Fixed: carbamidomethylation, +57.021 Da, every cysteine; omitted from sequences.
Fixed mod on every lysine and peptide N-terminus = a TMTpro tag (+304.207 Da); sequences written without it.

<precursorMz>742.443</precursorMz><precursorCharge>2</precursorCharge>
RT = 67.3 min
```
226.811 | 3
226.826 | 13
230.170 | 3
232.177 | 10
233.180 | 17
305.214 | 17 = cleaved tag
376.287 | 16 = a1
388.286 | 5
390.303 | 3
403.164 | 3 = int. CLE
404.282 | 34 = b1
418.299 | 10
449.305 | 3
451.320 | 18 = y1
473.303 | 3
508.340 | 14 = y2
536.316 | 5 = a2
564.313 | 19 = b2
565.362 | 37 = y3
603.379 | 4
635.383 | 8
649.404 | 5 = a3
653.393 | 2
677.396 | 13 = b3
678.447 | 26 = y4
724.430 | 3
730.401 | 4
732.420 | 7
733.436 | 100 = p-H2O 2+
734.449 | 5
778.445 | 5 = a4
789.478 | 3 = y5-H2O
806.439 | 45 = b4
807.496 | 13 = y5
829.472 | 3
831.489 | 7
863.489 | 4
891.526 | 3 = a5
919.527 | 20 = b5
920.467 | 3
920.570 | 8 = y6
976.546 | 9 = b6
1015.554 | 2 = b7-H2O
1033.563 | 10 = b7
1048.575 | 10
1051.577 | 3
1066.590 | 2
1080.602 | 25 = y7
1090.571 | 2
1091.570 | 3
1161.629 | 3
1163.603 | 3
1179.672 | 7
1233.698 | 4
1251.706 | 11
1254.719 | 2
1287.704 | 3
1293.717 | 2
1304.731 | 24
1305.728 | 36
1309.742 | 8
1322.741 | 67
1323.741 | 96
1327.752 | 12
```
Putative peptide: VCLELGGK
Probability correct: 99%
Monoisotopic mass: 1482.8725 Da; Explained intensity: 52%; Bond coverage: 7 of 7; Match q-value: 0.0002; Order not shown by the fragments: none

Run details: Proteolysis: trypsin. Spectrometer: Orbitrap Fusion Lumos.